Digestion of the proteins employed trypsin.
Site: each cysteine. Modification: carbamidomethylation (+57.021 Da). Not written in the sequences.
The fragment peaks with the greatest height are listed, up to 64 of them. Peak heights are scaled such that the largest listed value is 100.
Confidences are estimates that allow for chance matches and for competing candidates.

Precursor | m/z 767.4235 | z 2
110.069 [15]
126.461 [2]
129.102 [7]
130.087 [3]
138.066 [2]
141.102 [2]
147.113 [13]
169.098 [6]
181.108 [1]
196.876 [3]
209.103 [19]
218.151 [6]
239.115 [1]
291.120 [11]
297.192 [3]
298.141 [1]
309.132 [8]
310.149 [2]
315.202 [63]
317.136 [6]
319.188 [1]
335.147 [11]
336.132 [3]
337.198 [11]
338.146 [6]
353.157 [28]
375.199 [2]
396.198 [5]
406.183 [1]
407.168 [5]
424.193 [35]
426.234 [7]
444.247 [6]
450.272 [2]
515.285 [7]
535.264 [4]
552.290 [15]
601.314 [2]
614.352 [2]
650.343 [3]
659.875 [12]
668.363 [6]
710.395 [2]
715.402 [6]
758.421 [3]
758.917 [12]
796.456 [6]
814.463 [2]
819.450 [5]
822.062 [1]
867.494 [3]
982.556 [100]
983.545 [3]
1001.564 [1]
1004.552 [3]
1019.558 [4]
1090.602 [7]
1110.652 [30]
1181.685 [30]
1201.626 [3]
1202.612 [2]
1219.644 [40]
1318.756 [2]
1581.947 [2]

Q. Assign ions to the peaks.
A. 147.113 y(1) +K, 218.151 y(2) +A, 315.202 y(3) +P, 444.247 y(4) +E, 515.285 y(5) +A, 614.352 y(6) +V, 715.402 y(7) +T, 814.463 y(8) +V, 982.556 y(10) +PA, 1110.652 y(11) +K, 1181.685 y(12) +A, 1318.756 y(13) +H, 659.875 y(13)^2, 710.395 y(14)^2 +T, 353.157 b(3) +NTH, 424.193 b(4) +A, 552.290 b(5) +K, 819.450 b(8) +PAV, 1019.558 b(10) +TV, 1090.602 b(11) +A, 1219.644 b(12) +E, 129.102 y(1)-H2O, 130.087 y(1)-NH3, 297.192 y(3)-H2O, 426.234 y(4)-H2O, 796.456 y(8)-H2O, 867.494 y(9)-H2O, 335.147 b(3)-H2O, 336.132 b(3)-NH3, 406.183 b(4)-H2O, 407.168 b(4)-NH3, 535.264 b(5)-NH3, 1001.564 b(10)-H2O, 1201.626 b(12)-H2O, 1202.612 b(12)-NH3, 601.314 b(12)-H2O^2, 650.343 b(13)-NH3^2, 396.198 a(4), 758.421 parent-H2O^2, 758.917 parent-NH3^2, 141.102 internal-PA-CO, 169.098 internal-PA, 181.108 internal-HA-CO, 209.103 internal-HA, 239.115 internal-TH, 298.141 internal-AEP, 310.149 internal-THA, 337.198 internal-HAK, 110.069 imm H

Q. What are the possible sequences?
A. NTHAKPAVTVAEPAK - 99%

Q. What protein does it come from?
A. EDE1 protein (SMACR_08160, A0A8S8ZCT8), residues 933 to 947.

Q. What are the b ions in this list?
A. b3, b4, b5, b8, b10, b11 and b12.

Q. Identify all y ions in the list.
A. y1, y2, y3, y4, y5, y6, y7, y8, y10, y11, y12, y13 and y14.